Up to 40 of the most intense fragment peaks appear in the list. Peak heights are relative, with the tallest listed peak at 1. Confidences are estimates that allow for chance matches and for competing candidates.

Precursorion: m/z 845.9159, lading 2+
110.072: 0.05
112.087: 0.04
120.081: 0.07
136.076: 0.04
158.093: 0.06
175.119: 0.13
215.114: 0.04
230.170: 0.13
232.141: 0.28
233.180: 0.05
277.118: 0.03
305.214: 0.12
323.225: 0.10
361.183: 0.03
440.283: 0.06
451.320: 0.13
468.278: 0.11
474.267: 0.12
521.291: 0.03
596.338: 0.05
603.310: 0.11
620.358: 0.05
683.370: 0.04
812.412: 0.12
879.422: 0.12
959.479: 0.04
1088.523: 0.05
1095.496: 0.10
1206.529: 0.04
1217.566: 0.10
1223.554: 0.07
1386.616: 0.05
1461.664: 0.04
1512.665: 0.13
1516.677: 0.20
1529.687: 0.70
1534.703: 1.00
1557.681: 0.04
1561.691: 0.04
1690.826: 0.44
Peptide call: [TMTpro]-YQSEFEEIEGR
Reliability: 99%
Runners-up: n/a
Mods: a TMTpro tag on the N-terminus
Theoretical neutral mass: 1689.8171 Da
Precursor mass error: +0.1 ppm
Share of listed intensity explained: 46%
Cleavages seen: 10 of 10
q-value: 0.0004
Organism: Homo sapiens
Order not shown by the fragments: none
Assignments: {"y1": 175.119, "y2": 232.141, "y3": 361.183, "y4": 474.267, "y5": 603.310, "y7": 879.422, "y9": 1095.496, "y10": 1223.554, "b1": 468.278, "b2": 596.338, "b3": 683.370, "b4": 812.412, "b5": 959.479, "b6": 1088.523, "b7": 1217.566, "y1-NH3": 158.093, "y2-NH3": 215.114, "y10-NH3": 1206.529, "a1": 440.283, "parent": 1690.826, "imm(R-NH3)": 112.087, "imm(F)": 120.081, "imm(Y)": 136.076, "tag ion": 305.214}

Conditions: This sample is of Homo sapiens origin. Proteins were proteolysed with trypsin. Instrument = Q Exactive HF-X. Charge deconvolution was applied to those fragments whose charge was readable.